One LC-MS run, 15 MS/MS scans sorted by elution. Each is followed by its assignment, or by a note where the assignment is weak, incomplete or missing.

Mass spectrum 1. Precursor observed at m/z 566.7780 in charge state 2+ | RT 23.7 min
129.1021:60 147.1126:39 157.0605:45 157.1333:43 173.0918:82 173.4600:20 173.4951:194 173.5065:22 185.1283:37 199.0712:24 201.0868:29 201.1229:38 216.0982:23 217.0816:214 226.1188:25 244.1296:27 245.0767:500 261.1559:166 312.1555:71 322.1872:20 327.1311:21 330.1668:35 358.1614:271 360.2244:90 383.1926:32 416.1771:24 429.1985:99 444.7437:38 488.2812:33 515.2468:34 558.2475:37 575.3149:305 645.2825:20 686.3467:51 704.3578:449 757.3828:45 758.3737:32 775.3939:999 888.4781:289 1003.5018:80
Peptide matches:
1. AELQK[Carboxymethyl]EDGGK, probability 0.35
2. EAVEEADTLR, probability 0.15
Another sequence also explains some of the peaks.
Ion assignments, taking the likeliest candidate: 129.1021 [y1-H2O]; 147.1126 [y1]; 173.0918 [a2]; 201.0868 [b2]; 244.1296 [y3-NH3]; 261.1559 [y3]; 757.3828 [b6]

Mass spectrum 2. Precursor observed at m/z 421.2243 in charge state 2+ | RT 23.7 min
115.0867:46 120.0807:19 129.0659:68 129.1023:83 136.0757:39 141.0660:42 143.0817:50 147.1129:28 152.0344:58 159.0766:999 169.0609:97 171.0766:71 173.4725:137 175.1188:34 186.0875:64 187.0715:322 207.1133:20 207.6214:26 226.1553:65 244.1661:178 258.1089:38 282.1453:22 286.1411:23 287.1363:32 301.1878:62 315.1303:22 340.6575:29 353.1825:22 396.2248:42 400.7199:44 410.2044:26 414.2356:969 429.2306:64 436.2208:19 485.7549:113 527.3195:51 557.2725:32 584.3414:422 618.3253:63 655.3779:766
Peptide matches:
1. GEP[Oxidation]GALGPK, probability 0.40
2. GLPGDTGPK, probability 0.10
Another sequence also explains some of the peaks.
Ion assignments, taking the likeliest candidate: 129.0659 [int GA]; 129.1023 [y1-H2O]; 143.0817 [int P[Oxidation]G-CO]; 147.1129 [y1]; 159.0766 [a2]; 169.0609 [b2-H2O]; 171.0766 [int P[Oxidation]G]; 187.0715 [b2]; 226.1553 [y2-H2O]; 244.1661 [y2]; 301.1878 [y3]; 655.3779 [y7]

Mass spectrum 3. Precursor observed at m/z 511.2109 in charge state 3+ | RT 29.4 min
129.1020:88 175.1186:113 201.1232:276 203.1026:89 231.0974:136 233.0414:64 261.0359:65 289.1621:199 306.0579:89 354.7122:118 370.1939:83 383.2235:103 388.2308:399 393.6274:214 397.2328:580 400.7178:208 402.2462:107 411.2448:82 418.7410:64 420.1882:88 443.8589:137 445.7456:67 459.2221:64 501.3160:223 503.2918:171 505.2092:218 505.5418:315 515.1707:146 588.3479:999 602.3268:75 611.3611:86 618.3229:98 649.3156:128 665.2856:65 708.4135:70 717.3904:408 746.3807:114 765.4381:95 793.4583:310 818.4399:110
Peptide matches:
1. SDSTEIDQDTINR + a calcium ion in place of two protons (+37.947 Da) (site open), probability 0.90
Ion assignments: 175.1186 [y1]; 289.1621 [y2]; 402.2462 [y3]; 443.8589 [y11(3+)]; 503.2918 [y4]; 505.2092 [prec-H2O(3+)]; 505.5418 [prec-NH3(3+)]; 618.3229 [y5]; 665.2856 [y11(2+)]; 746.3807 [y6]

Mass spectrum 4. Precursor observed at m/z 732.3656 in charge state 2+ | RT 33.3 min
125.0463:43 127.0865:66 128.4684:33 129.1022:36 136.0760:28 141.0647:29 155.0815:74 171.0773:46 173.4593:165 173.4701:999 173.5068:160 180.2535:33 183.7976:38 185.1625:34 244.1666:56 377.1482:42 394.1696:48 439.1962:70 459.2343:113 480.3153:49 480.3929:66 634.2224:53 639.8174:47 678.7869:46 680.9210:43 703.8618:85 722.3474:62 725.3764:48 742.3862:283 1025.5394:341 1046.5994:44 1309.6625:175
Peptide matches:
1. GPP[Oxidation]GNP[Oxidation]GLP[Oxidation]GLP[Oxidation]GNR, probability 0.40
Ion assignments: 127.0865 [a2]; 155.0815 [b2]; 439.1962 [b5]; 459.2343 [y4]; 703.8618 [y14(2+)]; 722.3474 [b8]; 742.3862 [y7]; 1025.5394 [y10]; 1309.6625 [y13]

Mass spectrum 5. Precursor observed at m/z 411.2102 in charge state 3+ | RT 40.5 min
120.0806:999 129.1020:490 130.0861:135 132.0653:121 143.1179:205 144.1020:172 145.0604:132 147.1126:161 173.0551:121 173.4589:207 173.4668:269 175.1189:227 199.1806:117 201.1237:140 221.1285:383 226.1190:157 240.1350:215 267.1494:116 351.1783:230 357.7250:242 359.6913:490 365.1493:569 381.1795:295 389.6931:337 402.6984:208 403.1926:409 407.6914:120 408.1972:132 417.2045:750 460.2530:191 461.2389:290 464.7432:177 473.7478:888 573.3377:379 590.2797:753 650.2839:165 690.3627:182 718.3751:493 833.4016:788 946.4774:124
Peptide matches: unknown

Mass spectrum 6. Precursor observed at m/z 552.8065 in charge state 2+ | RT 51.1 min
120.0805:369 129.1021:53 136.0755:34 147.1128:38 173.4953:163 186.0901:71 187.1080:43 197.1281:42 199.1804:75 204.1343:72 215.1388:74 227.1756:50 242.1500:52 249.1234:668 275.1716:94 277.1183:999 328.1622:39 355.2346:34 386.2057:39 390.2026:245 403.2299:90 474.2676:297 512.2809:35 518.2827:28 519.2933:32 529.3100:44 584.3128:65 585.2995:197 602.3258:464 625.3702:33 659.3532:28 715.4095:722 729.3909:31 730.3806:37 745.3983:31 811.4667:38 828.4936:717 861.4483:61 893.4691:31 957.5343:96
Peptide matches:
1. FELLQAQAGK, probability 0.75
Ion assignments: 120.0805 [Imm-F]; 129.1021 [y1-H2O]; 147.1128 [y1]; 187.1080 [y2-NH3]; 199.1804 [int LL-CO]; 204.1343 [y2]; 227.1756 [int LL]; 242.1500 [int LQ]; 249.1234 [a2]; 275.1716 [y3]; 277.1183 [b2]; 328.1622 [int QAQ]; 355.2346 [int LLQ]; 386.2057 [y4-NH3]; 390.2026 [b3]; 403.2299 [y4]; 474.2676 [y5]; 585.2995 [y6-NH3]; 602.3258 [y6]; 715.4095 [y7]; 811.4667 [y8-NH3]; 828.4936 [y8]; 957.5343 [y9]

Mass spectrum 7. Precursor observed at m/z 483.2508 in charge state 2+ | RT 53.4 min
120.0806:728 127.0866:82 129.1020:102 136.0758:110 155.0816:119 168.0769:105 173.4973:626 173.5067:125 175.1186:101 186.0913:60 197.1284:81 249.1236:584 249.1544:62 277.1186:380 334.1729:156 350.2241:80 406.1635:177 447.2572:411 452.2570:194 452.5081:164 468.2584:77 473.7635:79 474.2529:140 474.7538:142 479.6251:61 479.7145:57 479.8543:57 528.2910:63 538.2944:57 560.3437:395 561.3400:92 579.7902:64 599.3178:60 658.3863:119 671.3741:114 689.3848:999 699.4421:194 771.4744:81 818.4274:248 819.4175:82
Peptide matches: no reliable match

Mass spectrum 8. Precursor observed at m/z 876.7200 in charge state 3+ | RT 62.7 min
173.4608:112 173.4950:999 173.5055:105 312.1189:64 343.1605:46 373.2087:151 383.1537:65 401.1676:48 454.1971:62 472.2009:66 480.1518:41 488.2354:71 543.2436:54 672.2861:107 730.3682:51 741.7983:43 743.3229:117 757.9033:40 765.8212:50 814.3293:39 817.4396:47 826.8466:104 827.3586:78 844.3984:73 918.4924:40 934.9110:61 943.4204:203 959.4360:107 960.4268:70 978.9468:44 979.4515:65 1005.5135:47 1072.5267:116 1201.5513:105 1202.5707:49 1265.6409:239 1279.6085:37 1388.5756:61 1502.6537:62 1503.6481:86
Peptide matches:
1. EEAAAAEAPASQN[Deamidated]GEELDNLEDPEK, probability 0.95
Ion assignments: 312.1189 [b3-H2O]; 343.1605 [int LDN]; 373.2087 [y3]; 383.1537 [b4-H2O]; 401.1676 [b4]; 454.1971 [b5-H2O]; 472.2009 [b5]; 488.2354 [y4]; 543.2436 [b6]; 672.2861 [b7]; 730.3682 [y6]; 743.3229 [b8]; 844.3984 [y7]; 934.9110 [y17-NH3(2+)]; 943.4204 [y17(2+)]; 959.4360 [y8]; 978.9468 [y18(2+)]; 979.4515 [y18(2+)+i]; 1072.5267 [y9]; 1201.5513 [y10]; 1502.6537 [y13]; 1503.6481 [y13+i]

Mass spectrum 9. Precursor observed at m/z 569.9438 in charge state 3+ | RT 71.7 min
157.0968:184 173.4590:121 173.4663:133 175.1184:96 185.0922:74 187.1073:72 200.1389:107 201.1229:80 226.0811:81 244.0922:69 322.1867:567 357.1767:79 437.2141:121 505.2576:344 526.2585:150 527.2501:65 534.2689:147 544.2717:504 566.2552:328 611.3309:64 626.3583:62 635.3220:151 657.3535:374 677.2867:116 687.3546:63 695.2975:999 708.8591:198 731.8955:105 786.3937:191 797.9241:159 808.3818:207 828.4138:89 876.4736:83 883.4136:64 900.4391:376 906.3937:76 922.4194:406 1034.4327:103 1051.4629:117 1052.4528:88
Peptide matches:
1. K[Carboxymethyl]AGTQIENIEEDFR, probability 0.70
Ion assignments: 175.1184 [y1]; 226.0811 [int EN-H2O]; 244.0922 [int EN]; 322.1867 [y2]; 357.1767 [int IEN]; 437.2141 [y3]; 526.2585 [b5-H2O]; 527.2501 [b5-NH3]; 544.2717 [b5]; 566.2552 [y4]; 657.3535 [b6]; 677.2867 [y5-H2O]; 695.2975 [y5]; 786.3937 [b7]; 808.3818 [y6]; 883.4136 [b8-NH3]; 900.4391 [b8]; 922.4194 [y7]; 1034.4327 [y8-NH3]; 1051.4629 [y8]

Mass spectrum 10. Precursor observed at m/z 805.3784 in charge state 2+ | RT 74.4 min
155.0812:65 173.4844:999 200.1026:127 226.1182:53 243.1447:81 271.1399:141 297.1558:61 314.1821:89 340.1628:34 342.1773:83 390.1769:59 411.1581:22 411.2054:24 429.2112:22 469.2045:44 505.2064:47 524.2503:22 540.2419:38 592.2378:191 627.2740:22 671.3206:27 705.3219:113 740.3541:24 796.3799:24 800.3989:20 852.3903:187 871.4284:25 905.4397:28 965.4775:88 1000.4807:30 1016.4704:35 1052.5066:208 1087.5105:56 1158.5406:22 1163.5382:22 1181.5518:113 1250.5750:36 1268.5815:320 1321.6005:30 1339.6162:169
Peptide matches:
1. AGAAASESLFISN[Deamidated]HAY, probability 0.99
Species: Sus scrofa
Ion assignments: 200.1026 [b3]; 243.1447 [a4]; 271.1399 [b4]; 314.1821 [a5]; 342.1773 [b5]; 390.1769 [y3]; 429.2112 [b6]; 505.2064 [y4]; 540.2419 [b7-H2O]; 592.2378 [y5]; 627.2740 [b8-H2O]; 705.3219 [y6]; 740.3541 [b9-H2O]; 796.3799 [prec-H2O(2+)]; 852.3903 [y7]; 905.4397 [b10]; 965.4775 [y8]; 1052.5066 [y9]; 1163.5382 [y10-H2O]; 1181.5518 [y10]; 1250.5750 [y11-H2O]; 1268.5815 [y11]; 1321.6005 [y12-H2O]; 1339.6162 [y12]

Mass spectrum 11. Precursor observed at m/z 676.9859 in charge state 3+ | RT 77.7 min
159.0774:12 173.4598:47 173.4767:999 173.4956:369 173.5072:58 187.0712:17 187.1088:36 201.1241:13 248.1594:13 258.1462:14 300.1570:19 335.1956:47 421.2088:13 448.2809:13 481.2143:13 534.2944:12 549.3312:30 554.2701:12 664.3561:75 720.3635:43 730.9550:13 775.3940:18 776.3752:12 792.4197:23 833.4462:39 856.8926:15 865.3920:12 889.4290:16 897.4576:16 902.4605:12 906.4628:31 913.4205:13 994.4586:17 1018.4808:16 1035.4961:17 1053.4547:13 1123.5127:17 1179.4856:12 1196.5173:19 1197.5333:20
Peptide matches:
1. ADLAK[Carboxymethyl]YIC[Carboxymethyl]ENQDTISTK, probability 0.70
Ion assignments: 159.0774 [a2]; 187.0712 [b2]; 248.1594 [y2]; 300.1570 [b3]; 335.1956 [y3]; 421.2088 [int AK[Carboxymethyl]Y]; 448.2809 [y4]; 534.2944 [int LAK[Carboxymethyl]Y]; 549.3312 [y5]; 664.3561 [y6]; 720.3635 [b6]; 775.3940 [y7-NH3]; 792.4197 [y7]; 833.4462 [b7]; 856.8926 [y14-NH3(2+)]; 865.3920 [y14(2+)]; 889.4290 [y8-NH3]; 906.4628 [y8]; 913.4205 [y15-NH3(2+)]; 994.4586 [b8]; 1018.4808 [y9-NH3]; 1035.4961 [y9]; 1123.5127 [b9]; 1179.4856 [y10-NH3]; 1196.5173 [y10]

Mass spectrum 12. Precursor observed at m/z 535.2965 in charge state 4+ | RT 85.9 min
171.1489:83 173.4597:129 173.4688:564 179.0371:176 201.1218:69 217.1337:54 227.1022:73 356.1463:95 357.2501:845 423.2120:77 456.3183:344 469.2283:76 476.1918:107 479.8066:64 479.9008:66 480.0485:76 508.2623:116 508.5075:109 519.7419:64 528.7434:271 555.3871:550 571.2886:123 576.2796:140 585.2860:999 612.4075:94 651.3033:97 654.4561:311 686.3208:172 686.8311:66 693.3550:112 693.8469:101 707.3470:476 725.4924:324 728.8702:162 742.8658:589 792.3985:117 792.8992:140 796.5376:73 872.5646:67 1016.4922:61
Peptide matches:
1. GRTC[Carboxymethyl]PKPEELPFAVVVPLK, probability 0.99
Peptide ends: one end was not made by the enzyme
Ion assignments: 227.1022 [int PE]; 356.1463 [int PEE]; 357.2501 [y3]; 456.3183 [y4]; 469.2283 [int PEEL]; 476.1918 [b4]; 519.7419 [b9-H2O(2+)]; 528.7434 [b9(2+)]; 555.3871 [y5]; 576.2796 [b10-H2O(2+)]; 585.2860 [b10(2+)]; 654.4561 [y6]; 707.3470 [b12(2+)]; 725.4924 [y7]; 742.8658 [b13(2+)]; 792.3985 [b14(2+)]; 792.8992 [b14(2+)+i]; 872.5646 [y8]

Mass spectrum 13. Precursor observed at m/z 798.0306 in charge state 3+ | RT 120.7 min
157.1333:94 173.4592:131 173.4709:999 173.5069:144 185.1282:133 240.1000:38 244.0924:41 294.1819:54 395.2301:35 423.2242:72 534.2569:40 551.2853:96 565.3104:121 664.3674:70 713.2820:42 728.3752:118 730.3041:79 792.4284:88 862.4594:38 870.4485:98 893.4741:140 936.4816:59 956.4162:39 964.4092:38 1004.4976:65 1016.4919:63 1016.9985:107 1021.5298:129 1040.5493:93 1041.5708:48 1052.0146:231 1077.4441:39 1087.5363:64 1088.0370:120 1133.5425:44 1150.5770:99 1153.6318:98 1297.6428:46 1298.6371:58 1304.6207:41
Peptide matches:
1. ADGAN[Deamidated]SNVFSMFEQTQIQEFK, probability 0.70
2. ADGANSN[Deamidated]VFSMFEQTQIQEFK, probability 0.25
Positional isomers that this scan does not fully resolve.
Species: Sus scrofa
Ion assignments, taking the likeliest candidate: 244.0924 [b3]; 294.1819 [y2]; 423.2242 [y3]; 534.2569 [y4-NH3]; 551.2853 [y4]; 664.3674 [y5]; 713.2820 [b8-NH3]; 730.3041 [b8]; 792.4284 [y6]; 893.4741 [y7]; 964.4092 [b10]; 1004.4976 [y8-NH3]; 1021.5298 [y8]; 1077.4441 [b11-H2O]; 1133.5425 [y9-NH3]; 1150.5770 [y9]; 1297.6428 [y10]; 1298.6371 [y10+i]

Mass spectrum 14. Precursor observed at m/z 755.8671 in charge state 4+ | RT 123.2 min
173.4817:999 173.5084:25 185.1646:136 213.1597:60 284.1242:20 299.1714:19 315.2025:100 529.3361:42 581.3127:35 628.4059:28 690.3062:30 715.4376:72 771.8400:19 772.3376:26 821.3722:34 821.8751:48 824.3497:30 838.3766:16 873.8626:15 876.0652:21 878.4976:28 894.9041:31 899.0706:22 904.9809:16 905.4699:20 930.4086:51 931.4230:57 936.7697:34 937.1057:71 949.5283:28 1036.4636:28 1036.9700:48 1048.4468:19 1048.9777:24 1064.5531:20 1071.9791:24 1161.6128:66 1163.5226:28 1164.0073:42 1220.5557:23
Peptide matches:
1. LVIANALTEDEGDYVFAPDAYSVTLPAK, carrying a calcium ion in place of two protons (+37.947 Da) at an undetermined site, probability 0.40
Ion assignments: 185.1646 [a2]; 213.1597 [b2]; 284.1242 [int APD]; 299.1714 [int IAN]; 315.2025 [y3]; 529.3361 [y5]; 581.3127 [y11(2+)]; 628.4059 [y6]; 715.4376 [y7]; 878.4976 [y8]; 949.5283 [y9]; 1048.4468 [y19(2+)]; 1064.5531 [y10]; 1161.6128 [y11]; 1163.5226 [y21(2+)]

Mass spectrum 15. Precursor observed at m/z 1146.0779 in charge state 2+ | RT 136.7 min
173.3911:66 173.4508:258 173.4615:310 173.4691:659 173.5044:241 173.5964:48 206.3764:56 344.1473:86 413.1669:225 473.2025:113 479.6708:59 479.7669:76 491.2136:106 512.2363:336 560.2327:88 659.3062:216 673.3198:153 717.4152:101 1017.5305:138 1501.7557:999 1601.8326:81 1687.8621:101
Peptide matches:
1. EDVFLSVPC[Carboxymethyl]ILGQN[Deamidated]GISDVVK, probability 0.85
Ion assignments: 344.1473 [b3]; 473.2025 [b4-H2O]; 491.2136 [b4]; 673.3198 [b6-H2O]; 717.4152 [y7]; 1017.5305 [y10]; 1501.7557 [y14]; 1687.8621 [y16]

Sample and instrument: Sampled organism(s): Sus scrofa. The sample: material: vocal fold; treatment: native (not decellularized). The enzyme used for digestion was trypsin. Mass spectrometer used: Orbitrap Fusion.